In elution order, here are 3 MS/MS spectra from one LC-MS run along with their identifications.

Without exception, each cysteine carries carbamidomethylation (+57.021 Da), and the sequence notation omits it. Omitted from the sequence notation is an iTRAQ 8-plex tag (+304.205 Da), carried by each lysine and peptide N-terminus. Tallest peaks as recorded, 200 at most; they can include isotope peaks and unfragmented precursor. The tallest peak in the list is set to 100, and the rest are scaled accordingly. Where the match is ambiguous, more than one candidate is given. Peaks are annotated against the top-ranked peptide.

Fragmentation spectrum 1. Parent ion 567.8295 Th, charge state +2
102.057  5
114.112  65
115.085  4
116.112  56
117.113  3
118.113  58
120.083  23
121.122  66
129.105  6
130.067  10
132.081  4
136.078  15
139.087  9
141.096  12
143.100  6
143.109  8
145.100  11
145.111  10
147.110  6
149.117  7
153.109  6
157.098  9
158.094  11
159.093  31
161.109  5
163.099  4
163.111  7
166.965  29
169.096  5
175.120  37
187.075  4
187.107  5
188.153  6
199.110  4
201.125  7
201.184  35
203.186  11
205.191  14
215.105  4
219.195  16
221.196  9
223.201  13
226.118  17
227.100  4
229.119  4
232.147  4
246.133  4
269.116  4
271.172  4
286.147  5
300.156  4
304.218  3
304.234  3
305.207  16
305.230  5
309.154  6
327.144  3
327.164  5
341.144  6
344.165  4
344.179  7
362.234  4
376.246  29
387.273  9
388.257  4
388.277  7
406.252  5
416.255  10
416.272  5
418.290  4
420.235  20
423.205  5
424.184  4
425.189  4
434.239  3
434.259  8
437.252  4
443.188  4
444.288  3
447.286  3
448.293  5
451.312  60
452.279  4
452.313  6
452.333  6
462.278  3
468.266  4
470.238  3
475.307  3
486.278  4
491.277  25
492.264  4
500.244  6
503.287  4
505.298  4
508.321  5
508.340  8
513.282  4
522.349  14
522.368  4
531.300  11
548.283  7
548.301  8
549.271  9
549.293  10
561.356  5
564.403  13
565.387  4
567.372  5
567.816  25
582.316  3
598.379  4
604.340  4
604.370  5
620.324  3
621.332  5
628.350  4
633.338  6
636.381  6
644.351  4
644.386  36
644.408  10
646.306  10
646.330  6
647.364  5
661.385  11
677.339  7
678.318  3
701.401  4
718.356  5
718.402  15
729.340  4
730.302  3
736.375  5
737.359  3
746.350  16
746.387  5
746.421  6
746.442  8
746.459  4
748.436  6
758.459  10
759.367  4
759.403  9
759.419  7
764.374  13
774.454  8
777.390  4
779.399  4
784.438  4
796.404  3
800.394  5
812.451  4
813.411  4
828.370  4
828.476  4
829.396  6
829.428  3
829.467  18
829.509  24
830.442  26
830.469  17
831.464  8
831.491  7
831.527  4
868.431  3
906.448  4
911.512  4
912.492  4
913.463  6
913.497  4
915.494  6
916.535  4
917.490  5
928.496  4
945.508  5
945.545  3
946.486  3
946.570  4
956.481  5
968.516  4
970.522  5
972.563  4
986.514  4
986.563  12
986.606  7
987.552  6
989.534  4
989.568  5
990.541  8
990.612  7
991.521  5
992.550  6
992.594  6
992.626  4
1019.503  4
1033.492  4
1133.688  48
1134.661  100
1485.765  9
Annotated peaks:
114.112  tag reporter
116.112  tag reporter
117.113  tag reporter
118.113  tag reporter
121.122  tag reporter
158.094  y1-17
159.093  imm. W
175.120  y1
344.179  y2-17
376.246  b1
491.277  b2
531.300  y4
604.370  b3
644.386  y5
661.385  b4
759.419  y6
774.454  b5
1134.661  p
Sequence: ADLGLWR
Conf.: 95%
Chemical formula: C45[13C]7H83N14[15N]O13 | Calculated mass: 1133.6500 Da

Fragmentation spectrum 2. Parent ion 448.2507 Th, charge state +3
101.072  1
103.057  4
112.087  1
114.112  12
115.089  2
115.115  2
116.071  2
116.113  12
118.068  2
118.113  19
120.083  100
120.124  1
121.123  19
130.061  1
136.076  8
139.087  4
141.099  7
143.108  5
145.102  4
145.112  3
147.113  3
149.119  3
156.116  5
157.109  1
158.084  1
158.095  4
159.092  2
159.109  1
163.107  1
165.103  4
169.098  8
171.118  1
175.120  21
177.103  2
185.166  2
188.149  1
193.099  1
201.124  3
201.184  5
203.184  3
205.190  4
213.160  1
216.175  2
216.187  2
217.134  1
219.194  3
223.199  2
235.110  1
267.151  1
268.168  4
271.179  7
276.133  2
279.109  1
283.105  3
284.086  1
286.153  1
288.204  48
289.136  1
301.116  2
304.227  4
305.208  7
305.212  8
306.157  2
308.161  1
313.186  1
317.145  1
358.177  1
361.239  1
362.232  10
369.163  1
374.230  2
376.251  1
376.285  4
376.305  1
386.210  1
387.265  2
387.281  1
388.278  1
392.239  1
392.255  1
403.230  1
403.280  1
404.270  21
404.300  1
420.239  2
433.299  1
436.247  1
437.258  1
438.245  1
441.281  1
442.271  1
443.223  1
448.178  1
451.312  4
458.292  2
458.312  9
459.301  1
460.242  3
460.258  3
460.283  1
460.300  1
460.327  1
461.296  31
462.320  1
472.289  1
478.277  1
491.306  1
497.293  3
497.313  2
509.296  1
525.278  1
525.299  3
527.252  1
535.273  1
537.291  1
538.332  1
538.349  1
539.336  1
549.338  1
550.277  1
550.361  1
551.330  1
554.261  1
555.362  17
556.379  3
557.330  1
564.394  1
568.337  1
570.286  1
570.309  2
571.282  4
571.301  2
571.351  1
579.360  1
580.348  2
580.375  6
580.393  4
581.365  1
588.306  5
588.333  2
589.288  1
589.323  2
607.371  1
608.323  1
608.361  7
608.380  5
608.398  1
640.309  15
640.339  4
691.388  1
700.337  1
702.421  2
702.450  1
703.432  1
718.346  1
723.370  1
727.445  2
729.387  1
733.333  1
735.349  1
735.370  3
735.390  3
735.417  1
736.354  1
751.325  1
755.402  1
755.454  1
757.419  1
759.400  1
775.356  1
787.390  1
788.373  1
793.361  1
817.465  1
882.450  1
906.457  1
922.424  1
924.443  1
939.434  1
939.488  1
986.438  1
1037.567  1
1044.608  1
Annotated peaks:
101.072  imm. Q
112.087  imm. R-17
114.112  tag reporter
115.115  tag reporter
116.113  tag reporter
118.113  tag reporter
121.123  tag reporter
157.109  y1-18
158.095  y1-17
175.120  y1
271.179  y2-17
288.204  y2
301.116  internal QGD
305.212  tag ion
376.285  a1
386.210  y3-17
403.230  y3
433.299  a2
443.223  y4-17
460.258  y4
461.296  b2
570.309  y5-18
571.282  y5-17
580.375  a3
588.306  y5
608.380  b3
718.346  y6-17
727.445  a4
735.370  y6
755.454  b4
882.450  y7
939.488  y8
Sequence: VGFFQGDIR
Conf.: 98%
Chemical formula: C55[13C]7H95N16[15N]O16 | Calculated mass: 1341.7348 Da

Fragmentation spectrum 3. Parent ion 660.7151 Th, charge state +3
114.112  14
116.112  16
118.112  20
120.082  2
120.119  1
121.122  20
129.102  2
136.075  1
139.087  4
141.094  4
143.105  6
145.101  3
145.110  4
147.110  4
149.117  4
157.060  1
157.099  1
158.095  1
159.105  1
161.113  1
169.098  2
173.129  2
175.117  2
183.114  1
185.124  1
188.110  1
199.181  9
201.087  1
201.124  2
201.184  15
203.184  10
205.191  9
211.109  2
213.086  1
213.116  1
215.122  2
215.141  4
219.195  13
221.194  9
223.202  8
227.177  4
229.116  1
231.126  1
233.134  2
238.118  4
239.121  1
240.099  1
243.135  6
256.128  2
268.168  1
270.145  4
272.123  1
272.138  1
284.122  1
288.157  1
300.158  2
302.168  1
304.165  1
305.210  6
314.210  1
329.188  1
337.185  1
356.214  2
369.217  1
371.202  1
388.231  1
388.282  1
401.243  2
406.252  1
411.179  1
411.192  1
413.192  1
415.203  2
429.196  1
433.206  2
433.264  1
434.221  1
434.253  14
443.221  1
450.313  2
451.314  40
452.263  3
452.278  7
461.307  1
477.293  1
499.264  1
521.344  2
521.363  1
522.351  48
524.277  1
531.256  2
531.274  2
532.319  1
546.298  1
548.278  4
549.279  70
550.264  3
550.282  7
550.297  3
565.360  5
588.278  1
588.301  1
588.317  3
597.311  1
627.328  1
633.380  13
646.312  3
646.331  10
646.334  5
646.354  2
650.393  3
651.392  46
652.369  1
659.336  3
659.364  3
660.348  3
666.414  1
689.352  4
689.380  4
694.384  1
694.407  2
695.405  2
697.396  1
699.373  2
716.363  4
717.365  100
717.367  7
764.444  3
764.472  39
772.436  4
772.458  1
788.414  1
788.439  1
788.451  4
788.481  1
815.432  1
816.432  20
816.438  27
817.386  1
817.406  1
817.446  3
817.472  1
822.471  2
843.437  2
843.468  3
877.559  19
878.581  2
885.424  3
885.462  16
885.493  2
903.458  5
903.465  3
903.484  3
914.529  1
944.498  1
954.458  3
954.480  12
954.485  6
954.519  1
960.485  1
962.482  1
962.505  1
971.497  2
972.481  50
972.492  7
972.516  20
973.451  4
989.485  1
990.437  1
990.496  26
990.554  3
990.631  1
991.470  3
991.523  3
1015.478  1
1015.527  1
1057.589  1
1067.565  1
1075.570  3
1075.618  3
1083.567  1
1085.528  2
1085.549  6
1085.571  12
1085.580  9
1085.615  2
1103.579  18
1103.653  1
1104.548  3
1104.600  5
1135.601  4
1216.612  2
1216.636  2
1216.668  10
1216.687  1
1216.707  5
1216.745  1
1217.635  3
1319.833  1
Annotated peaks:
114.112  tag reporter
116.112  tag reporter
118.112  tag reporter
120.119  tag reporter
121.122  tag reporter
173.129  internal SL-28
201.087  internal EA
201.124  internal SL
213.086  internal DP
284.122  internal DPA
305.210  tag ion
356.214  internal LIE
406.252  a1
434.253  b1
451.314  y1
522.351  y2
531.274  b2-18
549.279  b2
550.282  b2 M+1
633.380  y3-18
646.334  b3
651.392  y3
717.367  b4
764.472  y4
788.439  a5
816.438  b5
817.446  b5 M+1
877.559  y5
885.462  b6-18
903.465  b6
962.505  a7
972.492  b7-18
990.496  b7
990.631  y6
1085.580  b8-18
1103.579  b8
1216.668  b9
Sequence: EDPAVSSLLIEAK
Conf.: 99%
Chemical formula: C74[13C]14H150N20[15N]2O28 | Calculated mass: 1979.1400 Da

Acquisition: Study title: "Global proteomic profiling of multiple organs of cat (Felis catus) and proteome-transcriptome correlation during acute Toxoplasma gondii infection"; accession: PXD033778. Organism: Felis catus. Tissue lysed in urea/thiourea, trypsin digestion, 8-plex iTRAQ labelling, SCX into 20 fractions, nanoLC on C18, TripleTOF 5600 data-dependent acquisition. Conditions of this sample: time: 7 days post-infection. Proteins were cut into peptides with trypsin. Spectra from TripleTOF 5600.